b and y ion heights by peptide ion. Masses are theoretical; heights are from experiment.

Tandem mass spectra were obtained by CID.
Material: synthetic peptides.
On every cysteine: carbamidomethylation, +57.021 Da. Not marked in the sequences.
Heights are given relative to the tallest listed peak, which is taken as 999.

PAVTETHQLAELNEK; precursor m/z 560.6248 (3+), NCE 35
169.097	70	b2
268.166	70	b3
276.155	20	y2
352.185	20	y6++
369.213	100	b4
390.198	50	y3
408.727	10	y7++
432.714	280	b8++
472.756	20	y8++
489.256	120	b9++
498.256	120	b5
503.282	140	y4
524.775	100	b10++
541.285	110	y9++
589.296	70	b11++
591.809	180	y10++
599.304	20	b6
632.325	90	y5
645.838	30	b12++
656.331	80	y11++
703.362	230	y6
706.854	539	y12++
736.362	90	b7
756.389	999	y13++
767.381	60	b14++
791.907	490	y14++
816.446	160	y7
864.421	20	b8
944.505	90	y8
1081.564	20	y9

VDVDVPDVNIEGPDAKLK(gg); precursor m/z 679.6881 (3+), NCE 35
215.103	30	b2
314.171	30	b3
393.229	10	y6++
421.740	20	y7++
429.198	90	b4
528.266	130	b5
599.825	20	y10++
740.346	50	b7
755.399	999	y13++
785.452	20	y6
804.933	160	y14++
842.473	30	y7
862.447	280	y15++
911.981	320	y16++
969.494	60	y17++
971.516	30	y8

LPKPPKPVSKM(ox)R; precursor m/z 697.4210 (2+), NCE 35
211.144	20	b2
322.154	20	y2
339.239	130	b3
367.205	20	y6++
431.252	20	y7++
436.292	20	b4
479.779	30	y8++
528.305	999	y9++
592.353	450	y10++
636.350	20	y5
640.879	110	y11++
661.440	40	b6
733.403	120	y6
861.497	30	y7
958.550	100	y8
1055.603	669	y9
1183.698	50	y10
1219.723	40	b11

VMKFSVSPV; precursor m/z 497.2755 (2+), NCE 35
215.139	709	y2
231.116	200	b2
302.171	519	y3
359.211	80	b3
382.221	30	y7++
390.210	20	b7++
401.239	30	y4
438.736	250	b8++
447.741	70	y8++
488.271	340	y5
506.280	40	b4
593.312	60	b5
635.340	240	y6
692.380	619	b6
763.435	999	y7
779.412	939	b7
876.465	20	b8
894.475	90	y8

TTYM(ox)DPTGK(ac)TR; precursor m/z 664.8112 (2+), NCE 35
276.167	100	y2
366.166	20	b3
408.714	10	y7++
446.272	40	y3
482.232	40	y8++
503.294	110	y4
513.201	110	b4
527.232	20	b9++
563.763	999	y9++
604.341	50	y5
614.287	80	y10++
628.228	310	b5
701.394	819	y6
725.281	10	b6
816.421	559	y7
826.329	50	b7
883.350	20	b8
963.456	300	y8
1053.456	90	b9
1126.520	130	y9
1154.503	50	b10

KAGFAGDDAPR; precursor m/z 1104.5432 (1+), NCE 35
343.209	799	y3
404.229	20	b4
458.236	999	y4
475.266	40	b5
532.288	30	b6
573.263	60	y5
630.284	60	y6
647.315	140	b7
701.321	80	y7
762.342	290	b8
833.379	380	b9
848.390	120	y8
905.411	619	y9
930.432	80	b10
976.448	230	y10

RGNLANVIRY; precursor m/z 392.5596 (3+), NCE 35
182.081	195	y1
214.130	49	b2
221.132	24	b4++
226.137	24	y3++
256.651	792	b5++
275.671	122	y4++
313.672	244	b6++
328.173	73	b3
332.692	414	y5++
338.182	219	y2
363.206	743	b7++
368.211	24	y6++
419.748	73	b8++
441.257	597	b4
451.266	999	y3
481.775	24	y8++
497.799	390	b9++
510.285	73	y9++
512.294	341	b5
550.335	292	y4
626.337	317	b6
664.378	646	y5
725.405	24	b7

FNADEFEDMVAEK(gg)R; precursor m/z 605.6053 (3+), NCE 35
209.132	10	y2++
262.119	170	b2
309.172	50	y4++
333.156	50	b3
358.706	80	y5++
417.257	130	y2
424.226	50	y6++
448.183	40	b4
481.740	40	y7++
546.299	260	y3
577.225	110	b5
617.337	519	y4
619.795	110	y9++
684.317	220	y10++
716.405	160	y5
724.294	20	b6
741.830	250	y11++
777.349	999	y12++
820.849	20	b13++
834.370	210	y13++
847.445	20	y6
853.336	30	b7
962.472	20	y7
968.363	140	b8
1099.404	110	b9
1198.472	20	b10

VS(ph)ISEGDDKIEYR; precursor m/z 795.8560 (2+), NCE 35
338.182	829	y2
380.158	20	b3
412.219	40	y6++
467.225	280	y3
498.243	170	y8++
562.747	30	b10++
580.309	160	y4
596.233	50	b5
606.281	270	y10++
662.823	999	y11++
708.404	380	y5
746.322	130	y12++
768.281	140	b7
823.431	330	y6
883.308	110	b8
938.458	50	y7
995.479	350	y8
1011.403	20	b9
1124.522	100	y9
1211.554	170	y10
1253.530	180	b11
1416.593	40	b12

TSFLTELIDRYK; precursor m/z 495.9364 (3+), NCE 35
189.087	60	b2
233.642	10	y3++
404.240	20	y6++
466.277	10	y3
468.761	20	y7++
519.285	90	y8++
575.827	110	y9++
649.361	999	y10++
692.877	80	y11++